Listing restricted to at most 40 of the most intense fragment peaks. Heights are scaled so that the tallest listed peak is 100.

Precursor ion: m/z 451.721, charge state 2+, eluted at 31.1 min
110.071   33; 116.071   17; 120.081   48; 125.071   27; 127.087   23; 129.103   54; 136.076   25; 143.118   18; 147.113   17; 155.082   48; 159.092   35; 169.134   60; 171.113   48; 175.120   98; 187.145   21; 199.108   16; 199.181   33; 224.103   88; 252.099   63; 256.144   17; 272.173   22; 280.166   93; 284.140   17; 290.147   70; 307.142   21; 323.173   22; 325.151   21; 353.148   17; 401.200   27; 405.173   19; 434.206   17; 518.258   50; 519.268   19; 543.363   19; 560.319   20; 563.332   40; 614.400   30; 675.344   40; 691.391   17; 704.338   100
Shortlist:
1) TPWLDDR, probability 99%
Elemental formula: C40H59N11O13 | Calculated mass: 901.4294 Da | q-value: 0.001 | Source protein: Peptidyl-prolyl cis-trans isomerase (CFC21_034766, A0A9R1JLH9) | Order taken from the database: none
Ions assigned: y5 at 704.338, y1 at 175.120, y2 at 290.147, y4 at 518.258, a2 at 171.113, imm. W at 159.092, y6 2+ at 401.200, y3 at 405.173, b2 at 199.108

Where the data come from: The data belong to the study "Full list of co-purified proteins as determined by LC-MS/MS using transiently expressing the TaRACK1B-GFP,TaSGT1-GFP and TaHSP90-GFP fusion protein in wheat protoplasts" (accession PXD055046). The sample is from Triticum aestivum. Recorded for this sample: material: protoplasts; genotype: transient expression of TaSGT1-GFP; treatment: bait TaSGT1-GFP; time: 16 h after transfection; extract: immunoprecipitation eluate. The peptides come from proteins digested with trypsin. The data were collected using HCD fragmentation.